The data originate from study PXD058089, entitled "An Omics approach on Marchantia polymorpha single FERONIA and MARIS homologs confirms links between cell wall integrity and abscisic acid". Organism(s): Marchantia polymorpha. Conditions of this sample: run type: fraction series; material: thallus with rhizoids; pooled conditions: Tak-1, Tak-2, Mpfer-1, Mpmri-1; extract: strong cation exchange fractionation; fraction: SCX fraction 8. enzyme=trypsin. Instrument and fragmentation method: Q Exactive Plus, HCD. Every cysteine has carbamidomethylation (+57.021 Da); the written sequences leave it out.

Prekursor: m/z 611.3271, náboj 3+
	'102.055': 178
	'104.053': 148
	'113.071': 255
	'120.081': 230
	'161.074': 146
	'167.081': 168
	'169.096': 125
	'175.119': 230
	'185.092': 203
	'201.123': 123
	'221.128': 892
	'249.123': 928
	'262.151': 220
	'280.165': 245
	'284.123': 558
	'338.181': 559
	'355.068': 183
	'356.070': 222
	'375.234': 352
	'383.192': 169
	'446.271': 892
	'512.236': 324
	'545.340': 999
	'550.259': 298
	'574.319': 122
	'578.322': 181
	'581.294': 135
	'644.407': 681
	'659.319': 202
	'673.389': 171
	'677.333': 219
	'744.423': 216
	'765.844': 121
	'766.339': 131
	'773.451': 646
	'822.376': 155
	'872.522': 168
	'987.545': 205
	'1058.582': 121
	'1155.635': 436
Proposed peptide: TFMPSIPADVEVVALSR
ID confidence: 99%
PTMs: none | Chemical formula: C82H134N20O25S | Calculated mass: 1830.9550 Da | Error: +2.5 ppm | Share of listed intensity explained: 78% | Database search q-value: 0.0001 | Protein match: SnoaL-like domain-containing protein (Mp_3g08110, A0AAF6AYK9) | Position in protein: 71-87 | Taxon: Marchantia polymorpha | Neutral mass: 1830.959 Da | Order not fixed by the main ion series: T1-F2, M3-I6
Annotated peaks:
ion	m/z
y1	175.12
y2	262.15
y3	375.23
y4	446.27
y5	545.34
y6	644.41
y7	773.45
y8	872.52
y9	987.55
y10	1058.58
y11	1155.64
y11^2	578.32
b2	249.12
b6	677.33
b6-H2O	659.32
a2	221.13
int. PS-H2O	167.08
int. PA	169.10
int. PS	185.09
int. SI	201.12
int. PAD	284.12
int. PADV	383.19
int. PADVE	512.24
int. PSIPAD	581.29
immonium E	102.06
immonium M	104.05
immonium F	120.08